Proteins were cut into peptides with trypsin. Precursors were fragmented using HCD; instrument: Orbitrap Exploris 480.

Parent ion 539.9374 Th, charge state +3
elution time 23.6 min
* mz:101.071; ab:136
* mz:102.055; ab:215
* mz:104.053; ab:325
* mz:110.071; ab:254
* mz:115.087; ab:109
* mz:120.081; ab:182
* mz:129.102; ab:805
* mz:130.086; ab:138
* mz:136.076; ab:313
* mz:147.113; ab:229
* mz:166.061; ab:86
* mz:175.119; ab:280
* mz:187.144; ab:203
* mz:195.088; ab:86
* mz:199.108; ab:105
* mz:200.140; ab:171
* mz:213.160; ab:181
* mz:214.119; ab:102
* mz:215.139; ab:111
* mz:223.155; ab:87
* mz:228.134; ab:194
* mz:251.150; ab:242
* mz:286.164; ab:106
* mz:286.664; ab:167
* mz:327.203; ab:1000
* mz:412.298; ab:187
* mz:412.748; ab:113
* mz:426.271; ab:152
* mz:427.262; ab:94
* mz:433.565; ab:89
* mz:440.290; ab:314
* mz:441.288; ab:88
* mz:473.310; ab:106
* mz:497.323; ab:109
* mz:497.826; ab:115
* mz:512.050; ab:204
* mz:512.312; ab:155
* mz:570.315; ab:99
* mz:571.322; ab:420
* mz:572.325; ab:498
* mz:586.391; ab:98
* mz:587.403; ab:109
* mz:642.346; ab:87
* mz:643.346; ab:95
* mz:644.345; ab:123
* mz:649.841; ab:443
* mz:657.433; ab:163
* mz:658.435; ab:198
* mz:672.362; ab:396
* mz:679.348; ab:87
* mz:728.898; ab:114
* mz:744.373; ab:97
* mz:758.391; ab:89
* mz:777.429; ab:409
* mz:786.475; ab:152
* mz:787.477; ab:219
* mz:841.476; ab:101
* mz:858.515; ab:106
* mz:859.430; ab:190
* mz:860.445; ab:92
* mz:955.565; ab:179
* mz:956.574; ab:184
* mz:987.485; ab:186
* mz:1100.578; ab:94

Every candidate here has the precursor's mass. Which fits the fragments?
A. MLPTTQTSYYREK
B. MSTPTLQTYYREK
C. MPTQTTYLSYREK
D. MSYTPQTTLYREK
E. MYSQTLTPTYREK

B
Matches (b and y ions) = 2 for A, 6 for B, 1 for C, 1 for D and 1 for E.

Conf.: confident, 99%
Fragment ions: {"101.071": "Imm-Q", "102.055": "Imm-E", "104.053": "Imm-M", "129.102": "y1-H2O", "130.086": "y1-NH3", "136.076": "Imm-Y", "147.113": "y1", "433.565": "y10+++", "649.841": "y10++", "758.391": "y5", "859.430": "y6", "987.485": "y7", "1100.578": "y8"}